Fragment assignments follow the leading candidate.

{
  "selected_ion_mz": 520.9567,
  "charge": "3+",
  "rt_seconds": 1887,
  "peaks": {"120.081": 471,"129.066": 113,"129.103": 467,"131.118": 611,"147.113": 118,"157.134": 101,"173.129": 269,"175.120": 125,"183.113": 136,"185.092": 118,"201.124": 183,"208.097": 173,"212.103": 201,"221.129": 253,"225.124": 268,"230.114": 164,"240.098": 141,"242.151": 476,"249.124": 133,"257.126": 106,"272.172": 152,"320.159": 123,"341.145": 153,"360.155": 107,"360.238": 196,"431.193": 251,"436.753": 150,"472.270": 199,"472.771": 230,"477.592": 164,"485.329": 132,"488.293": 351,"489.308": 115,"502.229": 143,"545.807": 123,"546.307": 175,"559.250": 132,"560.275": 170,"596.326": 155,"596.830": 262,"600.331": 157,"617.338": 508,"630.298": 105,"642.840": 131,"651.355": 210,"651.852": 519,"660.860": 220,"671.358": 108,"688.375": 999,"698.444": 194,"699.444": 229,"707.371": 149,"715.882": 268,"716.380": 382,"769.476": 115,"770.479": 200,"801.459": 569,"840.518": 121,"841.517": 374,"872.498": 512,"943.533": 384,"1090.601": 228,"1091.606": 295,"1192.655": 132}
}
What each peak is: {"y1": 147.113, "y3": 360.238, "y4": 488.293, "y5": 617.338, "y6": 688.375, "y7": 801.459, "y8": 872.498, "y8^2": 436.753, "y9": 943.533, "y9^2": 472.270, "y10": 1090.601, "y10^2": 545.807, "y11^2": 596.326, "b2": 242.151, "y1-H2O": 129.103, "y12-H2O^2": 651.355, "y13-NH3^2": 715.882, "b2-NH3": 225.124, "b6-H2O": 671.358, "internal-QT-H2O": 212.103, "internal-TF-CO": 221.129, "internal-QT": 230.114, "internal-TF": 249.124, "internal-QQ": 257.126, "internal-TFA": 320.159, "Imm-F": 120.081, "y9^2+i": 472.771, "y13-NH3^2+i": 716.380, "y10+i": 1091.606}
Best candidate: IQQTFAALAEQGRK
How sure: very high
Modified residues: none
Molecular formula: C68H113N21O21
Mass error: +4.0 ppm
Bond coverage: 11 of 13
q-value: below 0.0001
Measured neutral mass: 1559.848 Da

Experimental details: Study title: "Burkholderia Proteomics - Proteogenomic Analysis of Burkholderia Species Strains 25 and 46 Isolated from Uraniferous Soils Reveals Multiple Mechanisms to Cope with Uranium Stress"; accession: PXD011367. Biological source: Burkholderia sp. H5.7(2011). Cell pellets lysed in SDS buffer with freeze-thaw and bead beating; SDS-PAGE lanes cut into four sections, in-gel trypsin digestion; nanoLC C18 60 min gradient, Q Exactive HF data-dependent MS/MS; three technical replicates. Experimental condition: strain: SRS-46; genome: SAMN08567954; material: cells; treatment: untreated (no uranium); dose: 0 µM uranium; time: 1 day; medium: 4 M medium with 0.04% yeast extract. Proteins were digested with trypsin.